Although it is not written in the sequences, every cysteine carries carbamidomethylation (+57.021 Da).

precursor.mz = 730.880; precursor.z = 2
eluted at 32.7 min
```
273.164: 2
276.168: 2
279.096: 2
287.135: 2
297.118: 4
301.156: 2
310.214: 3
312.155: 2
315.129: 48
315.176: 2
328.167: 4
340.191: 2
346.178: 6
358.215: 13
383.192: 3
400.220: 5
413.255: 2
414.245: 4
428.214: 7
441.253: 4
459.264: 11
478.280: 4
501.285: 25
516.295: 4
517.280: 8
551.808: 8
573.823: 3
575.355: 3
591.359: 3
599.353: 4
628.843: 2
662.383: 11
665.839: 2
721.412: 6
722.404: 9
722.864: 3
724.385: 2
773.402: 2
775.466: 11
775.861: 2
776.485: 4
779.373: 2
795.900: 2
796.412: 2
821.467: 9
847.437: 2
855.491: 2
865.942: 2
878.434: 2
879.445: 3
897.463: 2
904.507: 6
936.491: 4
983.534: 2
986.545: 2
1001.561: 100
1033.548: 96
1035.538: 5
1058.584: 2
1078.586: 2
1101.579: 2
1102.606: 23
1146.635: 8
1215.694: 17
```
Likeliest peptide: GEQLPDVMIGFVR (0.99)
Modifications: none; Chemical formula: C65H105N17O19S; Cleavages seen: 7 of 12
Identified fragments: a3 at 287.14, b3-H2O at 297.12, internal-PDV at 312.16, b3 at 315.13, a4 at 400.22, b4 at 428.21, y4 at 478.28, y9 2+ at 517.28, y10 2+ at 573.82, y5 at 591.36, y11-H2O 2+ at 628.84, y6 at 722.40, y7 at 821.47, y8 at 936.49, y9 at 1033.55, y10 at 1146.64
Probable second peptide in the scan: LMLTPELSSLVTR [z=2] - y2 at 276.17, b3 at 358.22, b4 at 459.26, y5 at 575.36, y6 at 662.38, y7 at 775.47, y8 at 904.51, y9 at 1001.56, y10 at 1102.61, y11 at 1215.69

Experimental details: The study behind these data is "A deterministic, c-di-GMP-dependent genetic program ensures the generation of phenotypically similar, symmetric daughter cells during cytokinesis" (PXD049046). The biological source of the sample is Myxococcus xanthus. Recorded for this sample: material: cells; treatment: biotin 100 µM and cephalexin 35 µg/ml; time: 4 h; medium: 1% CTT liquid medium; extract: streptavidin enrichment of biotinylated proteins, on-bead tryptic digest. Protease used: trypsin. The peptide ions were fragmented by HCD; the mass spectrometer was Orbitrap Exploris 480.